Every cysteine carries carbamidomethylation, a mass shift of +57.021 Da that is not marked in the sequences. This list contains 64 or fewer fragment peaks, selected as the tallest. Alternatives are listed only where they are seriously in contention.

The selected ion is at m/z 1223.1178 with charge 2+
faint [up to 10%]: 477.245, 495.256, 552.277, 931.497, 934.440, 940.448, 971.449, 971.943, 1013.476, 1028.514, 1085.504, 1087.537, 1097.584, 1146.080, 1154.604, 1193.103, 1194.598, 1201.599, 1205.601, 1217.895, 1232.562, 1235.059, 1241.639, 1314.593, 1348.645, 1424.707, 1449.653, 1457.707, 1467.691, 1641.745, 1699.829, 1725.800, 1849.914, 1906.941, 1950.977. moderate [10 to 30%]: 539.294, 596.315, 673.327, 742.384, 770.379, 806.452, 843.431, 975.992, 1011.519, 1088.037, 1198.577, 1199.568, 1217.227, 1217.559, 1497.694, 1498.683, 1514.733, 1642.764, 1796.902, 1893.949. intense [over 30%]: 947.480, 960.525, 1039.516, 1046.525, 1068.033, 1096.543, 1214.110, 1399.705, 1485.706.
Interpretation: GPVGPSGPPGKDGTSGHPGPIGPP[Oxidation]GPR
Estimated probability: 65%
Measured neutral mass: 2444.221 Da
Assigned peaks:
b6-H2O+	477.25
b6+	495.26
y5+	539.29
b7+	552.28
y6+	596.32
y8+	806.45
b11+	931.50
y20++	947.48
y10+	960.53
y21++	975.99
b12-H2O+	1028.51
b12+	1046.53
y23++	1068.03
b25++	1087.54
y24-NH3++	1088.04
y24++	1096.54
y11+	1097.58
y25++	1146.08
y12+	1154.60
y26++	1194.60
precursor-H2O++	1214.11
y13+	1241.64
b16+	1348.65
y15+	1399.71
a17+	1457.71
b17-H2O+	1467.69
b17+	1485.71
y16-NH3+	1497.69
y16+	1514.73
y19+	1796.90
b21+	1849.91
y20+	1893.95
b22+	1906.94
y21+	1950.98

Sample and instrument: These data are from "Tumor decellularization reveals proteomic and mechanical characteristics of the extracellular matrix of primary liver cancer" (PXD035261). Material from Homo sapiens was analysed. The digestion used trypsin. MS2 spectra: HCD, acquired on Orbitrap Fusion Lumos.